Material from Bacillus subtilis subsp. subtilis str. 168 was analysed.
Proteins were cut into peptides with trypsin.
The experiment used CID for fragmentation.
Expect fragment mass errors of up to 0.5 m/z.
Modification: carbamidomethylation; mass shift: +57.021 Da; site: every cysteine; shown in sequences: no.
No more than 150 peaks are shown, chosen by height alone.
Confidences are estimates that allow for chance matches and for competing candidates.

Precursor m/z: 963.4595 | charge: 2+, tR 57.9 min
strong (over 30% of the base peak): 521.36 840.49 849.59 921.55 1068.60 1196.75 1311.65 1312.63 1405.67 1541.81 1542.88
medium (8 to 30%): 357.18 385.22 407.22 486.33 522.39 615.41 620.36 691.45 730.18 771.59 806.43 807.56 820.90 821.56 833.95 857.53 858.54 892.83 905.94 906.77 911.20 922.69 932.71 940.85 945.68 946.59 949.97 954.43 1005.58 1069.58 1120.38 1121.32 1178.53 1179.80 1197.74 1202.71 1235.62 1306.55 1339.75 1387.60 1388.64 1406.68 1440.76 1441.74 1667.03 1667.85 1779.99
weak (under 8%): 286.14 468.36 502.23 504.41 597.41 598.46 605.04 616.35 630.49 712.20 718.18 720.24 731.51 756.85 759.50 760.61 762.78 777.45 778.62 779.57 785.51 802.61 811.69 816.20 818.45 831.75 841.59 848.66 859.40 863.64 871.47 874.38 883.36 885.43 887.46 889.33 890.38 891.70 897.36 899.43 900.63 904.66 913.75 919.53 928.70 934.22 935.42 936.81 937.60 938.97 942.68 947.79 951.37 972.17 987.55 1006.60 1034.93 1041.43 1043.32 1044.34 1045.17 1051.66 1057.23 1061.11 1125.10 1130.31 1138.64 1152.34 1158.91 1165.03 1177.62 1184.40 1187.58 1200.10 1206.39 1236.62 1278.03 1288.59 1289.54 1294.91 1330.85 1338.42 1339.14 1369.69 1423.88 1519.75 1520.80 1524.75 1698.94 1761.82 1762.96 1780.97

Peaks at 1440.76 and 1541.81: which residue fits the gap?
The peaks are 101.05 apart, matching threonine (T) with residue mass 101.05.

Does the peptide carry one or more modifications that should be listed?
No, none to report.

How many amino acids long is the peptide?
Number of residues: 17.

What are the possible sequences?
  DIGVTEDQFDDAVNFLK	99%

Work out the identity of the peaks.
| m/z | ion |
|---|---|
| 286.14 | b3 |
| 385.22 | b4 |
| 407.22 | y3 |
| 468.36 | b5-H2O |
| 486.33 | b5 |
| 504.41 | y4-NH3 |
| 521.36 | y4 |
| 522.39 | y4 isotope |
| 597.41 | b6-H2O |
| 615.41 | b6 |
| 616.35 | b6 isotope |
| 620.36 | y5 |
| 691.45 | y6 |
| 771.59 | y13²⁺ |
| 806.43 | y7 |
| 807.56 | y7 isotope |
| 820.90 | y14²⁺ |
| 840.49 | b8-H2O |
| 841.59 | b8-H2O isotope |
| 849.59 | y15²⁺ |
| 858.54 | b8 |
| 859.40 | b8 isotope |
| 905.94 | y16²⁺ |
| 921.55 | y8 |
| 922.69 | y8 isotope |
| 954.43 | prec-H2O²⁺ |
| 987.55 | b9-H2O |
| 1005.58 | b9 |
| 1006.60 | b9 isotope |
| 1051.66 | y9-NH3 |
| 1068.60 | y9 |
| 1069.58 | y9 isotope |
| 1196.75 | y10 |
| 1197.74 | y10 isotope |
| 1235.62 | b11 |
| 1236.62 | b11 isotope |
| 1288.59 | b12-H2O |
| 1306.55 | b12 |
| 1311.65 | y11 |
| 1312.63 | y11 isotope |
| 1387.60 | b13-H2O |
| 1405.67 | b13 |
| 1406.68 | b13 isotope |
| 1440.76 | y12 |
| 1441.74 | y12 isotope |
| 1519.75 | b14 |
| 1520.80 | b14 isotope |
| 1524.75 | y13-NH3 |
| 1541.81 | y13 |
| 1542.88 | y13 isotope |
| 1761.82 | b16-H2O |
| 1779.99 | b16 |
| 1780.97 | b16 isotope |

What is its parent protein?
Uncharacterized protein YjcQ (yjcQ, O31639), residues 25 to 41.